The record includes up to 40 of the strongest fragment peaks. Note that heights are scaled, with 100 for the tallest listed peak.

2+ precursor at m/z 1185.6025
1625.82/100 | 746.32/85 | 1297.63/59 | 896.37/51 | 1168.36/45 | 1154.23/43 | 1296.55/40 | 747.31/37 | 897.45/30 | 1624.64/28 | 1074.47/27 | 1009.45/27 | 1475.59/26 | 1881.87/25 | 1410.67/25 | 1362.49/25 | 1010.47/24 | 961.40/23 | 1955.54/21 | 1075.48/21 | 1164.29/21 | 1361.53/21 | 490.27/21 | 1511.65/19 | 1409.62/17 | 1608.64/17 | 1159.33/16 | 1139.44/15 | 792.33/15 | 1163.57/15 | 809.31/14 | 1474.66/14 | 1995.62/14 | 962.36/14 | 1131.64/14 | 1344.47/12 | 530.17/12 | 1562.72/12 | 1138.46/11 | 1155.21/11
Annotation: y2 = 490.27; b2 = 530.17; b4 = 746.32; b4 iso1 = 747.31; y4-NH3 = 792.33; y4 = 809.31; y5 = 896.37; y5 iso1 = 897.45; b6 = 961.40; b6 iso1 = 962.36; y6 = 1009.45; b7 = 1074.47; b7 iso1 = 1075.48; y7 = 1138.46; y9 = 1296.55; b10-NH3 = 1344.47; b10 = 1361.53; y10 = 1409.62; b11 = 1474.66; y12 = 1624.64
Call: [TMT6plex]-WNTDNTLGTEISW[Trp->Kynurenin]ENK[TMT6plex], probability 0.85
Error: -0.0 ppm | Bonds covered: 9 of 15 | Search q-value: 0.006 | From protein: Non-selective voltage-gated ion channel VDAC3 (Vdac3, Q60931) | Location: 75-90 | Species: Mus musculus | Observed mass: 2369.190 Da | Residues whose order the peaks leave open: W1-N2, T3-D4, N5-T6, G8-T9, W13-E14, N15-K16

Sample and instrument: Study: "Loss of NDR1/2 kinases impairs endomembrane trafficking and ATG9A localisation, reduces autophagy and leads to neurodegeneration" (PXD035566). The sample was prepared from Mus musculus. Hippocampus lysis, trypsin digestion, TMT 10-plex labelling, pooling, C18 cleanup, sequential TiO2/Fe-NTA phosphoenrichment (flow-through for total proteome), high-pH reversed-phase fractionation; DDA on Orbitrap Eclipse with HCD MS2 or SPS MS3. The sample: strain: C57BL/6J background; material: hippocampus; time: postnatal day 20; extract: total proteome (phospho-enrichment flow-through), high-pH reversed-phase fraction; tmt mix: 5 control and 5 Ndr1/2 double knockout hippocampi; fraction: high-pH fraction 4. The protease used was trypsin. The instrument was Orbitrap Eclipse, and the fragmentation method was CID. Low-resolution MS/MS; allow 0.5 m/z on fragment masses.